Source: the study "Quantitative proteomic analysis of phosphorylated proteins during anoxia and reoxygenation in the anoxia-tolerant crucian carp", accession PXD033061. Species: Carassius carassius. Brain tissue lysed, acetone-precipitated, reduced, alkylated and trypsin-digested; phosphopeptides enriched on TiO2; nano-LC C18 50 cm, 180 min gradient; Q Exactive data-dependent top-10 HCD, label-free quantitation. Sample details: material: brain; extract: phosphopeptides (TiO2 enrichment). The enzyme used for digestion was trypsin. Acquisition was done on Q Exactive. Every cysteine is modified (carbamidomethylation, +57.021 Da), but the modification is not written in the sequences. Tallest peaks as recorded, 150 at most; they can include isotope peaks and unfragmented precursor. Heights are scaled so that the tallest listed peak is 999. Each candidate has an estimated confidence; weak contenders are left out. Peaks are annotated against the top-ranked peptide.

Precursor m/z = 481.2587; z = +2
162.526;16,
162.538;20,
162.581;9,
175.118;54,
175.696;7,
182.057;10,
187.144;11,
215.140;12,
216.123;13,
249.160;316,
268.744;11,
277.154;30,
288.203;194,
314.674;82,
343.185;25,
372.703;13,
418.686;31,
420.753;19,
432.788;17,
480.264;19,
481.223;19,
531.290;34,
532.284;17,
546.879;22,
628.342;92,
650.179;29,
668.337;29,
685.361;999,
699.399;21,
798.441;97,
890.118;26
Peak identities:
mz,ion
685.361,y6
249.160,a2
288.203,y2
798.441,y7
628.342,y5
314.674,y5(2+)
175.118,y1
531.290,y4
277.154,b2
668.337,y6-NH3
343.185,y6(2+)
Proposed peptide: YLGPQDLR
P(correct): 99%
Precursor error: -0.0 ppm
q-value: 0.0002
Order taken from the database: Q5-D6